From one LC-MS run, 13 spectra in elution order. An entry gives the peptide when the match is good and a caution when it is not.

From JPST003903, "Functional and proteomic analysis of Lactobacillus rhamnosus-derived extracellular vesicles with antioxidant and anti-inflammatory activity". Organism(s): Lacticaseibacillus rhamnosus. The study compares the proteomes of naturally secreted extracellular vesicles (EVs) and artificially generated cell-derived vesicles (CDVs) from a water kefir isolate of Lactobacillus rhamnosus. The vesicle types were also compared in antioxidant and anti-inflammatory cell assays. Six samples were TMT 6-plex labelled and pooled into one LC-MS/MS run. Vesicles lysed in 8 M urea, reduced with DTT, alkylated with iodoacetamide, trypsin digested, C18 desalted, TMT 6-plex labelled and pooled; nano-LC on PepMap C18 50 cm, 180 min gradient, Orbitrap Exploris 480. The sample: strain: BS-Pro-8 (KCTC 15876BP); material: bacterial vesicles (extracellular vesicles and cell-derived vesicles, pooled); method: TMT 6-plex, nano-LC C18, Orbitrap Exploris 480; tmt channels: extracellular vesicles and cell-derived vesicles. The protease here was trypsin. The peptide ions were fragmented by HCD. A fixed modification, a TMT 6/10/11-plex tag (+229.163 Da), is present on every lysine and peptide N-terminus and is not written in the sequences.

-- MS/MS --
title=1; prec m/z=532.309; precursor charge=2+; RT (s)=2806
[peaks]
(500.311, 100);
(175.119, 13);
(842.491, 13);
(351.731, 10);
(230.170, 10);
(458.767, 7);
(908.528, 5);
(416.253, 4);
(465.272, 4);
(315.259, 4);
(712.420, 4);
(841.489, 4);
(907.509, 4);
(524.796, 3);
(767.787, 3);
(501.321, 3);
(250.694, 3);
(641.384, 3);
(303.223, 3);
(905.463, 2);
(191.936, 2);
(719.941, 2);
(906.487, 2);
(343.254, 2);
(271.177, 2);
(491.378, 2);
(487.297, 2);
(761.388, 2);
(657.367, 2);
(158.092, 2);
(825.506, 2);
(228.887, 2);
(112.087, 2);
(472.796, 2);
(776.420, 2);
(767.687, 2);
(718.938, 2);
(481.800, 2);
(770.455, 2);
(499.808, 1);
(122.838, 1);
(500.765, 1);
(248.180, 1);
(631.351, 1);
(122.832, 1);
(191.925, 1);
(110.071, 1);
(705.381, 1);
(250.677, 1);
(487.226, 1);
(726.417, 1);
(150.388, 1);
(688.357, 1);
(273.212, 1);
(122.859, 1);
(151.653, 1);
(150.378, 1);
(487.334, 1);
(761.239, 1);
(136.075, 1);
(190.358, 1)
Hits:
1. LM[+15.9949]SQALR (0.90)
PTMs: oxidation on M2
Matched intensity: 57%
Bonds covered: 5 of 6
Organism: Lacticaseibacillus rhamnosus
Fragment ions:
imm. R-NH3	112.09
y1-NH3	158.09
y1	175.12
intact tag	230.17
y2-NH3	271.18
a1	315.26
b1	343.25
y4	487.30
parent-CH4SO²⁺	500.31
b4-CH4SO	641.38
y6-CH4SO	657.37
b4-NH3	688.36
b4	705.38
b5-CH4SO	712.42
b5	776.42
b6-CH4SO	825.51

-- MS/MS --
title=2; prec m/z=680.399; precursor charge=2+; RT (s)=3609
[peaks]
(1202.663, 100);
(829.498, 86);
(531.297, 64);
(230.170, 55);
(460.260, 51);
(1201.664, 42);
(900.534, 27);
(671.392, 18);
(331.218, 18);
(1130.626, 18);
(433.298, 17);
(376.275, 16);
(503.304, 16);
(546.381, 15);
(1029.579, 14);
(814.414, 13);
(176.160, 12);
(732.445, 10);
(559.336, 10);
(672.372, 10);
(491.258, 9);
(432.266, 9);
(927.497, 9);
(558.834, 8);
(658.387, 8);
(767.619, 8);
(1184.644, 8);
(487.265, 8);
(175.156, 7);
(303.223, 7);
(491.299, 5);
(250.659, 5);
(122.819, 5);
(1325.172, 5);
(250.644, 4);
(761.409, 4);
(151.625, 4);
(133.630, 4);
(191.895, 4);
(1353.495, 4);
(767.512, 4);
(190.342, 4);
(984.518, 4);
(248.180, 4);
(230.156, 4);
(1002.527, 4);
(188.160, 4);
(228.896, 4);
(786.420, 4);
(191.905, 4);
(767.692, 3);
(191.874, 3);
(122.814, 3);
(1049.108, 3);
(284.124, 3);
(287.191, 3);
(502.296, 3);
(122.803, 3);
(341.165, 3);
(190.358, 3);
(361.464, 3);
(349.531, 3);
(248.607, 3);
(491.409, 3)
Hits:
1. TEAPGELGK (0.99)
PTMs: only the fixed ones
Matched intensity: 56%
Bonds covered: 7 of 8
Organism: Lacticaseibacillus rhamnosus
Fragment ions:
intact tag	230.17
internal PGE	284.12
a1	303.22
b1	331.22
y1	376.28
a2	432.27
y2	433.30
b2	460.26
a3	503.30
b3	531.30
y3	546.38
parent-H2O²⁺	671.39
y5	732.45
a6	786.42
b6	814.41
y6	829.50
y7	900.53
b7	927.50
b8	984.52
y8	1029.58

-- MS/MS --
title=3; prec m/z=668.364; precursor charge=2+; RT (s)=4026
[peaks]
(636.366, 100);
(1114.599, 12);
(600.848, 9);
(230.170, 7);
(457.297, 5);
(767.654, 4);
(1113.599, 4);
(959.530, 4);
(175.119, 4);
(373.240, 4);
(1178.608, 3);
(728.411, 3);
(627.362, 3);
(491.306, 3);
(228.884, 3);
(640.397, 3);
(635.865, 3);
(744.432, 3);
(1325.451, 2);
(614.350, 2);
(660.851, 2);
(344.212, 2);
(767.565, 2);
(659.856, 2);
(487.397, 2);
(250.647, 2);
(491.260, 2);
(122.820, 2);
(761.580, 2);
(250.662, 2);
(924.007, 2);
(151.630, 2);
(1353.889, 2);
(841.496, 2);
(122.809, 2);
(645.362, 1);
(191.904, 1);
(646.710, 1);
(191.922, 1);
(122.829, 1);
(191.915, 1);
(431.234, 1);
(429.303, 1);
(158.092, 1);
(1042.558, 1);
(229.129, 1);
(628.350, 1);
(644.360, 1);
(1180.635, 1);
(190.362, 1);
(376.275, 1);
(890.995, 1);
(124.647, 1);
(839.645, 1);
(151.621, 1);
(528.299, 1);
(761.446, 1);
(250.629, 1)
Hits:
1. M[+15.9949]NTVTLGQAR (0.90)
PTMs: oxidation on M1
Matched intensity: 57%
Bonds covered: 5 of 9
Fragment ions:
y1-NH3	158.09
y1	175.12
y2-NH3	229.13
intact tag	230.17
y4	431.23
b3-CH4SO	528.30
y6-H2O	627.36
y6-NH3	628.35
parent-CH4SO²⁺	636.37
y6	645.36
parent-NH3²⁺	659.86
b5-CH4SO	728.41
y7	744.43
b6-CH4SO	841.50
y9	959.53

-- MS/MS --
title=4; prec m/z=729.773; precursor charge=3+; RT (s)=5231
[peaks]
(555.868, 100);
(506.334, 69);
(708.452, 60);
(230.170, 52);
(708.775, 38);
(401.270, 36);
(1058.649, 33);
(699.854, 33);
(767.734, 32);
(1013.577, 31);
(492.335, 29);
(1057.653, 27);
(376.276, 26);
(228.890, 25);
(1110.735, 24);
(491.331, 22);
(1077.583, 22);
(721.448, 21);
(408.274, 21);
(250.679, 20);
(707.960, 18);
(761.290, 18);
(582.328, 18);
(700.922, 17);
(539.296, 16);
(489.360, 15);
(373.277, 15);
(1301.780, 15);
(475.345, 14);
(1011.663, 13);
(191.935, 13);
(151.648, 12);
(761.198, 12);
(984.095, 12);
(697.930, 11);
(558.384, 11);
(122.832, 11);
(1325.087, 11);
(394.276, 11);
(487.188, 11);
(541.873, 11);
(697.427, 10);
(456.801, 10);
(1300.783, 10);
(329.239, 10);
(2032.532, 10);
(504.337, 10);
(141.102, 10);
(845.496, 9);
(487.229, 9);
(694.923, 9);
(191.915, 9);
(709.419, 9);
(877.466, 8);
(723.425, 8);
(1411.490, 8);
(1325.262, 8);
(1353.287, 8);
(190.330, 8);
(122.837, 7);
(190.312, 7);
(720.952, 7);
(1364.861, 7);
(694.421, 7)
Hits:
1. EKVPVVPADATM[+15.9949]VK (0.99)
PTMs: oxidation on M12
Matched intensity: 35%
Bonds covered: 8 of 13
Fragment ions:
intact tag	230.17
y1	376.28
b3²⁺	408.27
b4²⁺	456.80
y2	475.35
b5²⁺	506.33
y8²⁺	539.30
b6²⁺	555.87
y3-CH4SO	558.38
b9²⁺	697.43
b9²⁺ iso1	697.93
y4	723.43
y6-CH4SO	845.50
b5	1011.66
y8	1077.58
b6	1110.74

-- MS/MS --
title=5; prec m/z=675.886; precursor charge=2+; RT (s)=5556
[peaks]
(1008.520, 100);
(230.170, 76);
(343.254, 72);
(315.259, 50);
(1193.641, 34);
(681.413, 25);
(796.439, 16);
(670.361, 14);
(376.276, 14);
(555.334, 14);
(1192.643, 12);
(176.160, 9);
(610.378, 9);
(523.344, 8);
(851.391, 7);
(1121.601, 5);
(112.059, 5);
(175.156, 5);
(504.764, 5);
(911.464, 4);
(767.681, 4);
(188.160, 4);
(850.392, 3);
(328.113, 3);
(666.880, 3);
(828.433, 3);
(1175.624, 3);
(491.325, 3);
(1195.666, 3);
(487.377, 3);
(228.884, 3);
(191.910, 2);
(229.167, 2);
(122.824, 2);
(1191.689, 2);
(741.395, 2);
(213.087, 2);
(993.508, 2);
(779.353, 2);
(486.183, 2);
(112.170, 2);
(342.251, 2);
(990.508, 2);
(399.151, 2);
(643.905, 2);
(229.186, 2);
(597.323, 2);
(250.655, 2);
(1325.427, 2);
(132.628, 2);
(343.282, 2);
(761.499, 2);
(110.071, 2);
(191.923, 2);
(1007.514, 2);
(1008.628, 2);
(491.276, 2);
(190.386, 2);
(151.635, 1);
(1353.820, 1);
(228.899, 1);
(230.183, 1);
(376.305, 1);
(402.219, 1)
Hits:
1. IPDDASFK (0.99)
PTMs: only the fixed ones
Matched intensity: 74%
Bonds covered: 7 of 7
Organism: Lacticaseibacillus rhamnosus
Fragment ions:
internal PD	213.09
intact tag	230.17
a1	315.26
internal PDD	328.11
b1	343.25
y1	376.28
internal PDDA	399.15
internal PDDAS	486.18
y7²⁺	504.76
y2	523.34
b3	555.33
y3	610.38
parent-H2O²⁺	666.88
b4	670.36
y4	681.41
b5	741.40
y5	796.44
b6	828.43
y6	911.46
y7-H2O	990.51
y7	1008.52

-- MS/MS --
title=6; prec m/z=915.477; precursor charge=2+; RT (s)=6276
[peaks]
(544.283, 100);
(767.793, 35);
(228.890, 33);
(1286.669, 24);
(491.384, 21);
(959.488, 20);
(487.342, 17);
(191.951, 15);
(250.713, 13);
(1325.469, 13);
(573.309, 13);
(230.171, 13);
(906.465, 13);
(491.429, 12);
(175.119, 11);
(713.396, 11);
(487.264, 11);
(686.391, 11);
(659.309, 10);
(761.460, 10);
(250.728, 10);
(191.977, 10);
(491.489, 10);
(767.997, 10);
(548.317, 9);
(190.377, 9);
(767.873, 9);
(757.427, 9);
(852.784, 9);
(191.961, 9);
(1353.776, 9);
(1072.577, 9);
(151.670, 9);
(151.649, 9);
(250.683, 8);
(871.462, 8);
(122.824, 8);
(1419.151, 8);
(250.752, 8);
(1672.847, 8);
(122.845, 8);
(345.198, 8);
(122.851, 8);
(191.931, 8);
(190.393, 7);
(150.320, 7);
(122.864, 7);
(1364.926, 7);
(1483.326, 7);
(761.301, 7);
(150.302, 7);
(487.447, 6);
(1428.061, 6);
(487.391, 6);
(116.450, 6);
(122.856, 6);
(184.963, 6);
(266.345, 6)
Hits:
1. DVELASDLVDGPQSR (0.99)
PTMs: only the fixed ones
Matched intensity: 37%
Bonds covered: 10 of 14
Organism: Lacticaseibacillus rhamnosus
Fragment ions:
y1	175.12
intact tag	230.17
b1	345.20
y4	487.26
y5	544.28
b3	573.31
y6	659.31
b4	686.39
b5	757.43
y8	871.46
parent-H2O²⁺	906.47
b7	959.49
b8	1072.58
b10	1286.67

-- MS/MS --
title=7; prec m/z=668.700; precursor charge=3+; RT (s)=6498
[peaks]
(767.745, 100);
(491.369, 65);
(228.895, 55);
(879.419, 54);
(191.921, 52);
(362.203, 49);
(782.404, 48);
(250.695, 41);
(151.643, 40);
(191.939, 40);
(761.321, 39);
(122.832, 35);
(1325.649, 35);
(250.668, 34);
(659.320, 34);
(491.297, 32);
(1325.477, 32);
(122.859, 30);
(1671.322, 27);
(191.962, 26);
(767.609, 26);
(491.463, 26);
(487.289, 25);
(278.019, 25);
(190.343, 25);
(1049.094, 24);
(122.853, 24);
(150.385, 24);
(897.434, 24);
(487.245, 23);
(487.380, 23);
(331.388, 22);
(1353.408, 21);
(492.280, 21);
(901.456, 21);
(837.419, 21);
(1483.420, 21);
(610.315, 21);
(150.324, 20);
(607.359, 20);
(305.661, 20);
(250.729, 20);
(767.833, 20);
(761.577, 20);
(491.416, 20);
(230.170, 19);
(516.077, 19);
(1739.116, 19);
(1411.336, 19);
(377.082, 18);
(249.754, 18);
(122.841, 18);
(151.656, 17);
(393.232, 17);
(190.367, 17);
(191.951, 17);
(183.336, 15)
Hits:
1. DQHLFLALDDGSSK (0.90)
PTMs: only the fixed ones
Matched intensity: 10%
Bonds covered: 5 of 13
Organism: Lacticaseibacillus rhamnosus
Fragment ions:
intact tag	230.17
b3²⁺	305.66
b4²⁺	362.20
b6²⁺	492.28
y4	607.36
b3	610.32
y6	837.42

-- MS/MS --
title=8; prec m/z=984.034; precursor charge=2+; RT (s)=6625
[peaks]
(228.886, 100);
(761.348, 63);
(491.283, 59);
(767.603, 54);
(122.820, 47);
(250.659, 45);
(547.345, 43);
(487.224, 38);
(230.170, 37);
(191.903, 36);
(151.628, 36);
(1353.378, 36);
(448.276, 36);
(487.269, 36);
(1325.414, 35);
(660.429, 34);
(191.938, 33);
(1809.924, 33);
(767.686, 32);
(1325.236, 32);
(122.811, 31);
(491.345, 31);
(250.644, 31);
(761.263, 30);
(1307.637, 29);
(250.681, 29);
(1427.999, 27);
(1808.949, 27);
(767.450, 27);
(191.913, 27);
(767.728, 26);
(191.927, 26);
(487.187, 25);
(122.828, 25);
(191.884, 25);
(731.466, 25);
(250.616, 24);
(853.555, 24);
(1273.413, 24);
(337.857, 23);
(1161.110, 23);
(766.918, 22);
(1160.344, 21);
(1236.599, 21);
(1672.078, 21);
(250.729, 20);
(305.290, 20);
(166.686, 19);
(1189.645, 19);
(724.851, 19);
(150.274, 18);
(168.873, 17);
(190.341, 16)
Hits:
1. AFVIAQQSASTSMLQR (0.90)
PTMs: only the fixed ones
Matched intensity: 14%
Bonds covered: 4 of 15
Fragment ions:
intact tag	230.17
b2	448.28
b3	547.35
b4	660.43
b5	731.47
y11	1236.60
y12	1307.64

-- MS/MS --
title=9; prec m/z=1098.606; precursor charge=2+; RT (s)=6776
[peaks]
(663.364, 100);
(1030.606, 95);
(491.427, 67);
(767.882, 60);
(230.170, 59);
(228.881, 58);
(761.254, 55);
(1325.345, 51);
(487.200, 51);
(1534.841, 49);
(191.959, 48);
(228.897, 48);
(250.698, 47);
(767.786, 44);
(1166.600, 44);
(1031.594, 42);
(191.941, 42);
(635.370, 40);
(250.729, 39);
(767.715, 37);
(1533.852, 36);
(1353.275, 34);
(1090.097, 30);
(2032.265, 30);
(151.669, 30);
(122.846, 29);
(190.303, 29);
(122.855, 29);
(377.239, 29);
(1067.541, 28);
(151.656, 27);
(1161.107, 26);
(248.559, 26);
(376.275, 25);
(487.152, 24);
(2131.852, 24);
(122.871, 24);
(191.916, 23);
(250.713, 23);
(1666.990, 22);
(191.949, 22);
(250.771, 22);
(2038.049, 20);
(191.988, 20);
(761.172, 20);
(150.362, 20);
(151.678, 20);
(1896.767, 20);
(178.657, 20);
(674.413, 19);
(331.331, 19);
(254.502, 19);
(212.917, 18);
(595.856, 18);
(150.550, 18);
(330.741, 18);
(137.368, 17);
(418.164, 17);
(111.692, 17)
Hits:
1. FTGQPGSYVPVEETVK (0.90)
PTMs: only the fixed ones
Matched intensity: 24%
Bonds covered: 5 of 15
Organism: Lacticaseibacillus rhamnosus
Fragment ions:
intact tag	230.17
y1	376.28
b1	377.24
a4	635.37
b4	663.36
y7	1030.61
b8	1067.54
parent-NH3²⁺	1090.10
b9	1166.60
y12	1533.85

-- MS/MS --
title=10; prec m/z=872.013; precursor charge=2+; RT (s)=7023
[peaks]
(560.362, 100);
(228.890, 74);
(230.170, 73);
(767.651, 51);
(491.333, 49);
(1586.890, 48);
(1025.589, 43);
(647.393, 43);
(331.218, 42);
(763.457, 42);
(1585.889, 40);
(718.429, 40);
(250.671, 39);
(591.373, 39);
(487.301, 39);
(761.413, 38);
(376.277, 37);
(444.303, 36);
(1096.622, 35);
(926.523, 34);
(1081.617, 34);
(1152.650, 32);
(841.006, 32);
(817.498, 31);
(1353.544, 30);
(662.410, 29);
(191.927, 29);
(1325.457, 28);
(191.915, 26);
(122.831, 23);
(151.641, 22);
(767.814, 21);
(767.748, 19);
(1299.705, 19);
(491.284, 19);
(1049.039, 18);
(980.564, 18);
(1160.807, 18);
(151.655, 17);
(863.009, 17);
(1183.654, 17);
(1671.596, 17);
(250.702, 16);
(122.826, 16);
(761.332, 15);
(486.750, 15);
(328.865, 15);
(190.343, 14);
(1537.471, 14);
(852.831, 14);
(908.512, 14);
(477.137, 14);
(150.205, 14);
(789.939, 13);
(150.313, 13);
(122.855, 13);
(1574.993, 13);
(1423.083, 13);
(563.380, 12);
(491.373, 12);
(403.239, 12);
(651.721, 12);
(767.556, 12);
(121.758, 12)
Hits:
1. TLFATYVASPSK (0.99)
PTMs: only the fixed ones
Matched intensity: 45%
Bonds covered: 10 of 11
Organism: Lacticaseibacillus rhamnosus
Fragment ions:
intact tag	230.17
b1	331.22
y1	376.28
b2	444.30
y3	560.36
a3	563.38
b3	591.37
y4	647.39
b4	662.41
y5	718.43
b5	763.46
y6	817.50
parent-H2O²⁺	863.01
b6-H2O	908.51
b6	926.52
y7	980.56
b7	1025.59
y8	1081.62
b8	1096.62
y9	1152.65
b9	1183.65
y10	1299.71

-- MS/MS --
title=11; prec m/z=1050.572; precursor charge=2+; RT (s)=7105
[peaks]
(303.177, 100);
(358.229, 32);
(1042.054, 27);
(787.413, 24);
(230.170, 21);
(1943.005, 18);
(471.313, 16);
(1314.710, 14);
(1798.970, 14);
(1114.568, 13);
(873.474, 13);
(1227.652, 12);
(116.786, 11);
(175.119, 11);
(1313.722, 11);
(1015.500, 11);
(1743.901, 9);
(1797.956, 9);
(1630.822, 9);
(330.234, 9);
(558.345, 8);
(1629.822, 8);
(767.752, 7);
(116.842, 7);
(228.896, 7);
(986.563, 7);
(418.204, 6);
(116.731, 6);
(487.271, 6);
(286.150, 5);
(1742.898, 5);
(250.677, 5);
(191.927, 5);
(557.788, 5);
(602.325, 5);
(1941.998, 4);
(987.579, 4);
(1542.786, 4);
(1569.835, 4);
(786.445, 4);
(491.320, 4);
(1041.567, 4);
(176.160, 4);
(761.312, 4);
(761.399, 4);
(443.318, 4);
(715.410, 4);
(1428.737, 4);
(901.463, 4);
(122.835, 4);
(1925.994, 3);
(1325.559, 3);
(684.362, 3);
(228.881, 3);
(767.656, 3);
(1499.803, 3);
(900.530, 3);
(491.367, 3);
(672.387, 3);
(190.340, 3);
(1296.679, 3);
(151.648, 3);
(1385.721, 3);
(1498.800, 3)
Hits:
1. QLSNDNNVISALAIDQR (0.99)
PTMs: only the fixed ones
Matched intensity: 74%
Bonds covered: 16 of 16
Organism: Lacticaseibacillus rhamnosus
Fragment ions:
y1	175.12
intact tag	230.17
y2-NH3	286.15
y2	303.18
a1	330.23
b1	358.23
y3	418.20
a2	443.32
b2	471.31
b3	558.35
y5	602.33
b4	672.39
y6	715.41
y7	786.45
b5	787.41
y8	873.47
b6	901.46
y9	986.56
b7	1015.50
parent-H2O²⁺	1041.57
parent-NH3²⁺	1042.05
b8	1114.57
b9	1227.65
b10-H2O	1296.68
y12	1313.72
b11	1385.72
y13	1428.74
b12	1498.80
b12 iso1	1499.80
y14	1542.79
b13	1569.84
y15	1629.82
y15 iso1	1630.82
y16	1742.90
y16 iso1	1743.90
b15	1797.96
b15 iso1	1798.97

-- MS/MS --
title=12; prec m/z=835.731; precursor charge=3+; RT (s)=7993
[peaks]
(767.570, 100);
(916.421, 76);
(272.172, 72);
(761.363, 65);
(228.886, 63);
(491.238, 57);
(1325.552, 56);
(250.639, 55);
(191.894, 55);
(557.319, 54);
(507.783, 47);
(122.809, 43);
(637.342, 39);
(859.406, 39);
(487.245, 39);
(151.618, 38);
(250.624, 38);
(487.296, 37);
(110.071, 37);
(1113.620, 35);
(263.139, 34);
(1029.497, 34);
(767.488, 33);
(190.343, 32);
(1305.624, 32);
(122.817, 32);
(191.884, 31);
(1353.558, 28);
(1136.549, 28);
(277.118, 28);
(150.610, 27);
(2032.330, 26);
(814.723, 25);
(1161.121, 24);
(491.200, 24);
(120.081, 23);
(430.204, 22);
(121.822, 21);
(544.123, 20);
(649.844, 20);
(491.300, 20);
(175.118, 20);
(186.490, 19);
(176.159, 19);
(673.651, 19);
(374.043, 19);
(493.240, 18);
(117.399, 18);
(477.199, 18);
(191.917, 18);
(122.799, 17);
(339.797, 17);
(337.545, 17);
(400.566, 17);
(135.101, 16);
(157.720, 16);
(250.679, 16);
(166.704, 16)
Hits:
1. DAEQADGIFEMLM[+15.9949]GDHVEPR (0.55)
2. DAEQADGIFEM[+15.9949]LMGDHVEPR (0.30)
The site of the modification is ambiguous.
Organism: Lacticaseibacillus rhamnosus
Fragment ions (top candidate):
imm. H	110.07
imm. F	120.08
y1	175.12
y2	272.17
y5	637.34
b6	859.41
b7	916.42
b8	1029.50
y10-CH4SO	1136.55
b10	1305.62

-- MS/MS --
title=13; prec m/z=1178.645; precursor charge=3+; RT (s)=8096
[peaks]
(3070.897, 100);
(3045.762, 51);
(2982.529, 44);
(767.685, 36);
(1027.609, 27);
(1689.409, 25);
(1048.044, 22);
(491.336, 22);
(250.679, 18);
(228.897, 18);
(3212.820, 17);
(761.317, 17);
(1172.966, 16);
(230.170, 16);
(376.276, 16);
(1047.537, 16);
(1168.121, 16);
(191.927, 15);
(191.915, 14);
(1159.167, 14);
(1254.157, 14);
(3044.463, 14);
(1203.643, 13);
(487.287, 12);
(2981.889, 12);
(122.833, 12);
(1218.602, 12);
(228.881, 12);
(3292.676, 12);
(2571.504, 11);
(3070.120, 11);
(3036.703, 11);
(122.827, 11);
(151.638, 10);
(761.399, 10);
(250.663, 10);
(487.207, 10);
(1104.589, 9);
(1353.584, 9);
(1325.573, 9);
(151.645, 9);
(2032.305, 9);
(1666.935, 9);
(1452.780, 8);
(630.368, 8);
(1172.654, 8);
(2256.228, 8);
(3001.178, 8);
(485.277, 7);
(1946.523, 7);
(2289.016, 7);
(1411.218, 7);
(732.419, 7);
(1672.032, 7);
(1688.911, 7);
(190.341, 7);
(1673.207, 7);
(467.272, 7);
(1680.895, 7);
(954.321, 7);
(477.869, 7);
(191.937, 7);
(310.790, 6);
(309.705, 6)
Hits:
1. SAEITSGDLDQFKQDLQATPGANALQK (0.90)
PTMs: only the fixed ones
Matched intensity: 21%
Bonds covered: 7 of 26
Fragment ions:
intact tag	230.17
y1	376.28
b4	630.37
y8	1027.61
b15²⁺	1047.54
b15²⁺ iso1	1048.04
b17²⁺	1168.12
parent-H2O³⁺	1172.65
parent-NH3³⁺	1172.97
b18²⁺	1203.64
b10	1218.60
b19²⁺	1254.16
y23²⁺	1452.78